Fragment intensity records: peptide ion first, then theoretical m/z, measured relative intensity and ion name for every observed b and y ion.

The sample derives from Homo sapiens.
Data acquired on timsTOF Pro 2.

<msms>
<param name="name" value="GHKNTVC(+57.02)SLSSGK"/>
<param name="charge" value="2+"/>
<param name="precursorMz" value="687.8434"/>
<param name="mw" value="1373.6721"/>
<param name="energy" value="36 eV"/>
<mz_array>291.166 378.198 437.226 491.282 578.314 637.342 738.345 837.413 938.461 997.488 1052.504 1180.599</mz_array>
<intensity_array>0.30 0.73 0.60 0.80 0.51 0.13 0.80 0.15 0.17 0.55 1.00 0.17</intensity_array>
<assignment>"y3+" "y4+" "b4+" "y5+" "y6+" "b6+" "y7+" "y8+" "y9+" "b9+" "y10+" "y11+"</assignment>
</msms>

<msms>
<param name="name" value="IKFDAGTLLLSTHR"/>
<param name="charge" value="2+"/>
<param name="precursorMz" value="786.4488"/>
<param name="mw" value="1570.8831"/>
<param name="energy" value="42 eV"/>
<mz_array>312.178 389.255 413.226 500.258 504.282 575.319 613.342 632.340 726.426 733.388 839.510 940.557 997.579 1068.616 1183.643 1330.711</mz_array>
<intensity_array>0.34 0.93 0.57 0.13 0.52 0.27 0.96 0.13 1.00 0.75 0.29 0.25 0.12 0.30 0.12 0.87</intensity_array>
<assignment>"y2+" "b3+" "y3+" "y4+" "b4+" "b5+" "y5+" "b6+" "y6+" "b7+" "y7+" "y8+" "y9+" "y10+" "y11+" "y12+"</assignment>
</msms>

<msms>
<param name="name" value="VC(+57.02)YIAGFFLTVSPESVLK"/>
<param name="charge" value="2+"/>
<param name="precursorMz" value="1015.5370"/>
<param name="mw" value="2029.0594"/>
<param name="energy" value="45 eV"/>
<mz_array>260.106 359.265 423.170 446.297 536.254 575.340 607.291 664.312 672.393 759.425 811.381 858.493 958.449 959.541 1071.533 1072.625 1219.693 1366.762 1423.783 1494.820</mz_array>
<intensity_array>0.25 0.33 1.00 0.24 0.40 0.07 0.38 0.49 0.29 0.61 0.27 0.17 0.13 0.25 0.15 0.43 0.34 0.27 0.28 0.33</intensity_array>
<assignment>"b2+" "y3+" "b3+" "y4+" "b4+" "y5+" "b5+" "b6+" "y6+" "y7+" "b7+" "y8+" "b8+" "y9+" "b9+" "y10+" "y11+" "y12+" "y13+" "y14+"</assignment>
</msms>

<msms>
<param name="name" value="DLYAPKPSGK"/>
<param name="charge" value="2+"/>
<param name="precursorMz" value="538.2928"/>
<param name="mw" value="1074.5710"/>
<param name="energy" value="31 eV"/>
<mz_array>291.166 388.219 392.182 463.219 516.314 613.367 684.404 847.467</mz_array>
<intensity_array>0.59 0.81 0.09 0.19 0.30 1.00 0.54 0.08</intensity_array>
<assignment>"y3+" "y4+" "b3+" "b4+" "y5+" "y6+" "y7+" "y8+"</assignment>
</msms>

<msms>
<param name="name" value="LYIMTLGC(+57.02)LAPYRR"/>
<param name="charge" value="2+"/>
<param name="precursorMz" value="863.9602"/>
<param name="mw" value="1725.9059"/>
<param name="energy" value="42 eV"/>
<mz_array>277.155 390.239 521.279 591.336 662.373 792.432 935.488 952.463 1206.641 1337.682</mz_array>
<intensity_array>0.60 0.73 0.48 0.93 0.52 0.52 1.00 0.19 0.30 0.37</intensity_array>
<assignment>"b2+" "b3+" "b4+" "y4+" "y5+" "b7+" "y7+" "b8+" "y10+" "y11+"</assignment>
</msms>

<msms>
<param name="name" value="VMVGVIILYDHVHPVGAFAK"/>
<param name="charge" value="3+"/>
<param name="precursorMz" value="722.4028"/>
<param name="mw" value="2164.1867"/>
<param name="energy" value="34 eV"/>
<mz_array>387.206 463.266 486.274 493.277 531.796 592.345 599.359 670.841 689.398 727.383 783.925 826.457 840.467 918.512 925.525 968.046 1062.584 1177.611 1340.675 1453.759</mz_array>
<intensity_array>0.57 0.78 0.69 0.51 0.32 0.39 0.09 0.50 1.00 0.52 0.40 0.09 0.25 0.83 0.09 0.51 0.34 0.76 0.53 0.09</intensity_array>
<assignment>"b4+" "y9++" "b5+" "y5+" "y10++" "y6+" "b6+" "y12++" "y7+" "y13++" "y14++" "y8+" "y15++" "y17++" "y9+" "y18++" "y10+" "y11+" "y12+" "y13+"</assignment>
</msms>

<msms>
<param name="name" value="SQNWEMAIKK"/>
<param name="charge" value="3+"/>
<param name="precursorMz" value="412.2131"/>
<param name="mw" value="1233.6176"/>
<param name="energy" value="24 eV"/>
<mz_array>275.208 388.292 453.249 459.329 516.220 590.369 719.412 905.491</mz_array>
<intensity_array>1.00 0.30 0.84 0.13 0.32 0.83 0.13 0.13</intensity_array>
<assignment>"y2+" "y3+" "y7++" "y4+" "b4+" "y5+" "y6+" "y7+"</assignment>
</msms>

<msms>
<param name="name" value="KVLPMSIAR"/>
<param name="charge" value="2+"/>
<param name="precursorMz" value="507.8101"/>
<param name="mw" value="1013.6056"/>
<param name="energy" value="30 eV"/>
<mz_array>341.255 446.272 577.313 674.365 787.449 886.518</mz_array>
<intensity_array>0.31 0.50 0.11 1.00 0.55 0.48</intensity_array>
<assignment>"b3+" "y4+" "y5+" "y6+" "y7+" "y8+"</assignment>
</msms>

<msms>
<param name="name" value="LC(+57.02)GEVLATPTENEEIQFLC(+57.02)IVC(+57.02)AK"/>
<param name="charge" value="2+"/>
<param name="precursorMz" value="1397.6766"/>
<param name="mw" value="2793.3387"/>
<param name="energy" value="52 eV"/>
<mz_array>331.143 378.181 460.186 559.254 590.333 672.339 743.376 844.423 1656.779</mz_array>
<intensity_array>0.25 0.56 0.52 0.81 0.21 1.00 0.65 0.52 0.54</intensity_array>
<assignment>"b3+" "y3+" "b4+" "b5+" "y5+" "b6+" "b7+" "b8+" "b15+"</assignment>
</msms>

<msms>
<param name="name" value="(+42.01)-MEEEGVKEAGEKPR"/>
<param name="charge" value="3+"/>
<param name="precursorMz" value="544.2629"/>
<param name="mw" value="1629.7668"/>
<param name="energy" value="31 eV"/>
<mz_array>265.158 329.188 400.267 432.144 457.756 507.291 529.309 535.801 586.331 600.323 618.208 657.368 664.844 729.365 786.410 914.505 1013.574 1070.595</mz_array>
<intensity_array>0.51 0.54 0.10 0.26 0.52 0.75 0.25 1.00 0.68 0.65 0.51 0.35 0.35 0.49 0.55 0.51 0.21 0.10</intensity_array>
<assignment>"y4++" "y6++" "y3+" "b3+" "y8++" "y9++" "y4+" "y10++" "y5+" "y11++" "b5+" "y6+" "y12++" "y13++" "y7+" "y8+" "y9+" "y10+"</assignment>
</msms>